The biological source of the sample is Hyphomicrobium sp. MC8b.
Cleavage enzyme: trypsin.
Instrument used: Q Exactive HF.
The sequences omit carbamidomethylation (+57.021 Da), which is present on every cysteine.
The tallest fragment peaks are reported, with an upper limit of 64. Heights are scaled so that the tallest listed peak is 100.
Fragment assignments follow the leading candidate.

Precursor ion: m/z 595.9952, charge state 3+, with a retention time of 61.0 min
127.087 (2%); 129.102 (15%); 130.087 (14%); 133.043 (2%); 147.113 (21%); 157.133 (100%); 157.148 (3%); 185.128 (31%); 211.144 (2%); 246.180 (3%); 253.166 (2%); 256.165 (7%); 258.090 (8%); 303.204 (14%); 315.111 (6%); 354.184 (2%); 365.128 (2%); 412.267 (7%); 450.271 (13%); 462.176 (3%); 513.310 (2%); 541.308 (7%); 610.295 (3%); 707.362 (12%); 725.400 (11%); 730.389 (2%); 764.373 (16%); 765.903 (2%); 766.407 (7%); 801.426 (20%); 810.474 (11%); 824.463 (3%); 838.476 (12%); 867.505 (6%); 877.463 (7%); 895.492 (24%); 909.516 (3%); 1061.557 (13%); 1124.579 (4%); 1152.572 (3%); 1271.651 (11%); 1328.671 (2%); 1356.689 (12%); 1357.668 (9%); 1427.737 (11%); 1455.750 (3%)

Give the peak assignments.
157.13 = a2+; 185.13 = b2+; 147.11 = y1+; 801.43 = y15++; 764.37 = y7+; 129.10 = y1-H2O+; 303.20 = y3+; 130.09 = y1-NH3+; 450.27 = y4+; 1061.56 = y10+; 707.36 = y6+; 258.09 = internal PC; 256.17 = b3+; 412.27 = internal AALR; 877.46 = y8+; 315.11 = internal GPC; 909.52 = b9+; 246.18 = y2+; 610.30 = y5+; 765.90 = y14++; 730.39 = y13++; 354.18 = y6++; 1328.67 = y12-H2O+; 365.13 = internal CFG; 133.04 = immonium C(cam)

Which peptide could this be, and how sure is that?
1) AIAALREPSLGPCFGVK | 99%

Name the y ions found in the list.
y1, y2, y3, y4, y5, y6, y7, y8, y10, y13, y14 and y15.

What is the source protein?
Formate--tetrahydrofolate ligase (fhs, A0A1I7NRS2, Hyphomicrobium facile), residues 91 to 107.